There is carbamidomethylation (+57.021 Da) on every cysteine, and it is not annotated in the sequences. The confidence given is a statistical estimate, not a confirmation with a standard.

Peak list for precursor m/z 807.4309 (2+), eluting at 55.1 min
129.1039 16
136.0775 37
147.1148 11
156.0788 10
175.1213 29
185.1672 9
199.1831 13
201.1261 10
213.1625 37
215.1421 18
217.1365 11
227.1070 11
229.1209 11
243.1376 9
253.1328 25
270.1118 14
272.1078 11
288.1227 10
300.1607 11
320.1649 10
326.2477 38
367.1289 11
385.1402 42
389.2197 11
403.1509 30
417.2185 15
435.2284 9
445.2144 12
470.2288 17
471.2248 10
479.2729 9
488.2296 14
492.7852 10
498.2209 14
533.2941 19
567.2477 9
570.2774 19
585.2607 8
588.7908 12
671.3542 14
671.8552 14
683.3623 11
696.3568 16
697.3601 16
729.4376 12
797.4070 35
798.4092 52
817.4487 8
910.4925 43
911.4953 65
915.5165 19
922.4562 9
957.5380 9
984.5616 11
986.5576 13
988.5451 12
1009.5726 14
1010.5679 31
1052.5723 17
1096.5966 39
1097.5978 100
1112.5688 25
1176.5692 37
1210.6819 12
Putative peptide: EIGYVIQQIGLM[+15.9949]PH
ID confidence: 70%
Competing matches: nothing close
Neutral mass: 1612.847 Da
What each peak is:
imm(Y): 136.08
y2: 253.13
y5: 570.28
a2: 215.14
y9: 1052.57
b4-H2O: 445.21
y6: 683.36
b3: 300.16
y1: 156.08
b2: 243.14
y8-NH3: 922.46

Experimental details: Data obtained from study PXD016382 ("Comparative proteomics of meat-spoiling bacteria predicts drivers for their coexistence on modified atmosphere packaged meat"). Experimental condition: material: bacterial cells; medium: meat simulation medium; time: exponential growth phase. The proteins were cleaved with trypsin. MS2 spectra: HCD, acquired on Q Exactive HF-X.